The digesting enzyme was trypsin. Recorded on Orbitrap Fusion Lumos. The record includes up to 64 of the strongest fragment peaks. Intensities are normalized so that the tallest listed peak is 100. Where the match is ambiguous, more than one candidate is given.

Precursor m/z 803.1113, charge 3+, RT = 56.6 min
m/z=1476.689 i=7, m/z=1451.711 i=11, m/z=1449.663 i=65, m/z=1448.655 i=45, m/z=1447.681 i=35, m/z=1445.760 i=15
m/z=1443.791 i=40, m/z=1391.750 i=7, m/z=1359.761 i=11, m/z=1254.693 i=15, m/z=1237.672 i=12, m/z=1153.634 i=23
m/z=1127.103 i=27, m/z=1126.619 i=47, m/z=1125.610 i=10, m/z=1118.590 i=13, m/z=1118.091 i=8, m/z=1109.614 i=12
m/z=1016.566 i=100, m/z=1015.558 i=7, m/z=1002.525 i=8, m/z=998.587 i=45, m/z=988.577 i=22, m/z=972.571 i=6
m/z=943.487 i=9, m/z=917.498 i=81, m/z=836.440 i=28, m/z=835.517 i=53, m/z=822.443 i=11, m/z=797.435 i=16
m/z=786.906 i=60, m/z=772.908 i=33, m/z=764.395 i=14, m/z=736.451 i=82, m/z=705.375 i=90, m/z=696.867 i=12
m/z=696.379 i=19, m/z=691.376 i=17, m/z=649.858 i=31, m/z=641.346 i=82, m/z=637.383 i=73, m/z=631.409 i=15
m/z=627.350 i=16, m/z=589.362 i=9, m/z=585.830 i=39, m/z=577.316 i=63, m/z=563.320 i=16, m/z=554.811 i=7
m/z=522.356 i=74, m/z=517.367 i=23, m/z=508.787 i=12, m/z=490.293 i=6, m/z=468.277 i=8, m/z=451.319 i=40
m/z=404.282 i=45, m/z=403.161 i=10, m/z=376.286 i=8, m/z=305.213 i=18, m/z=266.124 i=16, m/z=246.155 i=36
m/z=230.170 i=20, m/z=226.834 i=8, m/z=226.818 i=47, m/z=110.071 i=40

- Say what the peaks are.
  451.319 y(1) | 522.356 y(2) | 637.383 y(3) | 736.451 y(4) | 835.517 y(5) | 998.587 y(6) | 1254.693 y(8) | 1391.750 y(9) | 696.379 y(9)++ | 1002.525 y(15)++ | 404.282 b(1) | 517.367 b(2) | 631.409 b(3) | 917.498 b(6) | 1016.566 b(7) | 1153.634 b(8) | 577.316 b(8)++ | 641.346 b(9)++ | 705.375 b(10)++ | 786.906 b(11)++ | 836.440 b(12)++ | 943.487 b(14)++ | 1109.614 y(7)-NH3 | 1237.672 y(8)-NH3 | 696.867 b(10)-NH3++ | 376.286 a(1) | 988.577 a(7) | 797.435 prec-NH3+++ | 266.124 internal-HQ | 110.071 Imm-H | 305.213 whole tag

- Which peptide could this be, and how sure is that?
  [TMTpro]-VINGDNVHQQYVVDAK[TMTpro]
Chance of being right: 0.99

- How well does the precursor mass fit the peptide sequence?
  The deviation from the calculated m/z of 803.1124 is -1.3 ppm.